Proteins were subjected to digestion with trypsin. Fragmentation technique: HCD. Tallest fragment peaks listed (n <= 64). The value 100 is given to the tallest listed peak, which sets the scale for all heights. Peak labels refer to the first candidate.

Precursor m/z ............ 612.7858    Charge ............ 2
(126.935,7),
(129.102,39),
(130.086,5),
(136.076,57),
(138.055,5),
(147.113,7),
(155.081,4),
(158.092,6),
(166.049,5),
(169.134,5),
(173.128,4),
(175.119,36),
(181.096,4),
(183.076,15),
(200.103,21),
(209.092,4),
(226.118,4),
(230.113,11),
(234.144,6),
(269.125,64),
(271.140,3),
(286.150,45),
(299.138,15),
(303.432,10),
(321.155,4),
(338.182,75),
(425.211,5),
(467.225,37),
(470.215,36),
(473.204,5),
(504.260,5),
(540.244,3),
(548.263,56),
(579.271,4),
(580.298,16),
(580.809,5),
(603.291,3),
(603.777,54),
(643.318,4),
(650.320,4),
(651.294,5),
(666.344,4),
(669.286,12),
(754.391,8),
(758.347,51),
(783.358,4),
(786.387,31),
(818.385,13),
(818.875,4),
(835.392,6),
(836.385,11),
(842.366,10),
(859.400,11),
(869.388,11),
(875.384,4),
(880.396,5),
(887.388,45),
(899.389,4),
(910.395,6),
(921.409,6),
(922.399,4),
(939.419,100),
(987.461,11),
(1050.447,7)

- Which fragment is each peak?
  - y1, 175.119
- y2, 338.182
- y3, 467.225
- y6, 842.366
- y7, 939.419
- y7++, 470.215
- y8++, 548.263
- b2, 286.150
- b5, 643.318
- b6, 758.347
- b7, 887.388
- b8, 1050.447
- y1-NH3, 158.092
- y2-NH3, 321.155
- y7-H2O, 921.409
- y7-NH3, 922.399
- b2-NH3, 269.125
- p-H2O++, 603.777
- int. PPYD, 473.204
- imm(Y), 136.076

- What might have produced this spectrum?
  ERPPYDEYR [99%]

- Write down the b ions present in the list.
  b2, b5, b6, b7 and b8.

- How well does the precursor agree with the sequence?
  Referenced to the computed m/z of 612.7858, the error is 0.0 ppm.